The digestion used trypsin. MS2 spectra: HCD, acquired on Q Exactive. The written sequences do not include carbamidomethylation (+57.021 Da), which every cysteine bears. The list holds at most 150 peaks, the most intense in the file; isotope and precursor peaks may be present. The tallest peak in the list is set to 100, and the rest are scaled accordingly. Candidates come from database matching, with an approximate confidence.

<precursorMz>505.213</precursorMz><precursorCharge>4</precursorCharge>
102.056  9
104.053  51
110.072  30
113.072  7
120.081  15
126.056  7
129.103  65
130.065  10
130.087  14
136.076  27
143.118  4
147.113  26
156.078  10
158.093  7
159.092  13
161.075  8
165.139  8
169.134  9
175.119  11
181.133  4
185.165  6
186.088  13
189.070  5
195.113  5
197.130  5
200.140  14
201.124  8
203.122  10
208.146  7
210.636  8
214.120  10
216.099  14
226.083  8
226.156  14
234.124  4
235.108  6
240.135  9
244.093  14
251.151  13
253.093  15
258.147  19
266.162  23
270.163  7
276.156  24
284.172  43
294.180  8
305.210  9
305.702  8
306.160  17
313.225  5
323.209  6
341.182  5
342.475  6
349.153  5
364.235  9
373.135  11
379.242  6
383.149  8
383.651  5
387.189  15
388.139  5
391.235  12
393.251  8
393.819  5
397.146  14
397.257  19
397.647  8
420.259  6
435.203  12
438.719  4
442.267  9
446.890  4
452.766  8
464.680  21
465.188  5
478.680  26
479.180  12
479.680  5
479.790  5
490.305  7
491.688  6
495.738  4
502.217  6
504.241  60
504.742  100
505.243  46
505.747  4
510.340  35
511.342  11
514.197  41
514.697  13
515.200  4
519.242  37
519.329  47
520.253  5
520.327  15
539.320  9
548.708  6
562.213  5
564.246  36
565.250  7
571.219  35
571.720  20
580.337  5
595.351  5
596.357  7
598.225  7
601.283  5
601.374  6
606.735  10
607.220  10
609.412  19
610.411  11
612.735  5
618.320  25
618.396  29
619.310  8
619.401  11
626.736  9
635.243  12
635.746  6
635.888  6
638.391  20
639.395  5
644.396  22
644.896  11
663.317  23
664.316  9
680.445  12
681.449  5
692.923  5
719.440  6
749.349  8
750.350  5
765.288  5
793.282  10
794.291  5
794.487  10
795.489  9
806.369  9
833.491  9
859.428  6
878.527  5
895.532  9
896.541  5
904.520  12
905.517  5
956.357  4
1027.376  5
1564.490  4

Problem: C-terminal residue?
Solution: That is lysine (K).

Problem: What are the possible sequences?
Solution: DHCHGWYANAGMVNEEK
Confidence: 99%

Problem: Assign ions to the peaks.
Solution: y1 at 147.113, y2 at 276.156, y4 at 519.242, y6 at 749.349, y7 at 806.369, b2 at 253.093, b6 at 793.282, b6++ at 397.146, b7 at 956.357, b7++ at 478.680, b8 at 1027.376, b8++ at 514.197, b9++ at 571.219, b10++ at 606.735, b11++ at 635.243, y1-H2O at 129.103, y1-NH3 at 130.087, y2-H2O at 258.147, y3-H2O at 387.189, y4-NH3 at 502.217, y5-NH3 at 601.283, b6-H2O++ at 388.139, b9-H2O++ at 562.213, b10-NH3++ at 598.225, b11-NH3++ at 626.736, a6 at 765.288, int YAN at 349.153, int NEE at 373.135, imm. E at 102.056, imm. M at 104.053, imm. H at 110.072, imm. Y at 136.076, imm. W at 159.092, b6++ iso1 at 397.647, b7++ iso1 at 479.180, b7++ iso2 at 479.680, b8++ iso1 at 514.697, b8++ iso2 at 515.200, b9++ iso1 at 571.720, b11++ iso1 at 635.746, y6 iso1 at 750.350, b6 iso1 at 794.291
Looks chimeric with: KPPPVVTNAVIIHK (3+, m/z 504.98): b2 at 226.156, y2 at 284.172, b3 at 323.209, y3 at 397.257, b4 at 420.259, y4 at 510.340, b5 at 519.329, y5 at 609.412, b6 at 618.396, y6 at 680.445, y7 at 794.487, b8 at 833.491, y8 at 895.532, b9 at 904.520